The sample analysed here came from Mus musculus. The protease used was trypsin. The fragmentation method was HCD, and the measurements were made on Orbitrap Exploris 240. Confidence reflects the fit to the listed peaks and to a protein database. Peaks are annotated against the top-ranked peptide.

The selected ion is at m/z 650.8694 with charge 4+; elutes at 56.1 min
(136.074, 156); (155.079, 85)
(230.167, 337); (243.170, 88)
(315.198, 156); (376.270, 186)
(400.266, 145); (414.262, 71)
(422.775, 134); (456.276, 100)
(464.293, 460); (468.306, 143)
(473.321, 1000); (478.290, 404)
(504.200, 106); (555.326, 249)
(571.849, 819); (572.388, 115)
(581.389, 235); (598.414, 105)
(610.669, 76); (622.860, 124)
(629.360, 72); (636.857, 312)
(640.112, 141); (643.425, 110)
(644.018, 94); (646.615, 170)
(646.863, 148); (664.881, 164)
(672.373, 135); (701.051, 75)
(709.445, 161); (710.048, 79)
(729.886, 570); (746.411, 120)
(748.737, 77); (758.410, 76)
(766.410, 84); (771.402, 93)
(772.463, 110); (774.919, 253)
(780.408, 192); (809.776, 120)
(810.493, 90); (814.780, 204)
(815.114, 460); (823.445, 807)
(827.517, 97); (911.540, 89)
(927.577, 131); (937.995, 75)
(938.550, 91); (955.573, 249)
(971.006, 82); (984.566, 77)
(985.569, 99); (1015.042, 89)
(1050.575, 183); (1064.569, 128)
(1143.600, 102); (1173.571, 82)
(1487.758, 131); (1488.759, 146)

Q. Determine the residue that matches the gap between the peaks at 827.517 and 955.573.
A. For a gap of 128.056, the match is glutamine (Q), with residue mass 128.059.

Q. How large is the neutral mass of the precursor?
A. First m/z − 1.00728, then × 4: 2599.448 Da.

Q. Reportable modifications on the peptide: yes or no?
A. Yes. Reportable: a TMT 6/10/11-plex tag on the N-terminus, deamidation on N11 and a TMT 6/10/11-plex tag on K19.

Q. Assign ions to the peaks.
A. 376.270 y_1; 473.321 y_2; 572.388 y_3; 643.425 y_4; 772.463 y_5; 571.849 y_8++; 629.360 y_9++; 664.881 y_10++; 746.411 y_11++; 774.919 y_12++; 823.445 y_13++; 937.995 y_15++; 243.170 b_2++; 598.414 b_3; 827.517 b_5; 414.262 b_5++; 955.573 b_6; 478.290 b_6++; 555.326 b_8++; 636.857 b_9++; 672.373 b_10++; 729.886 b_11++; 780.408 b_12++; 1015.042 b_16++; 1064.569 b_17++; 710.048 b_17+++; 911.540 y_6-NH3; 456.276 y_6-NH3++; 766.410 y_12-NH3++; 468.306 b_2-NH3; 581.389 b_3-NH3; 709.445 b_4-NH3; 810.493 b_5-NH3; 938.550 b_6-NH3; 771.402 b_12-H2O++; 971.006 b_15-NH3++; 927.577 a_6; 646.615 prec-NH3++++; 155.079 int PG; 504.200 int PGYAN[+0.9840]; 136.074 imm. Y; 230.167 tag ion; 646.863 prec-NH3++++ isotope

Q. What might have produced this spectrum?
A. [+229.1629]-VRIQTQPGYAN[+0.9840]TLREAVPK[+229.1629]
Conf.: firm

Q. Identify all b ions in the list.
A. b2, b3, b5, b6, b8, b9, b10, b11, b12, b16 and b17.

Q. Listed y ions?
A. y1, y2, y3, y4, y5, y8, y9, y10, y11, y12, y13 and y15.

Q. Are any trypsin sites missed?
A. Uncut after R2 and R14; total 2.

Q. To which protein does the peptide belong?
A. Solute carrier family 25 member 3 (Slc25a3, Q8VEM8), residues 183 to 201.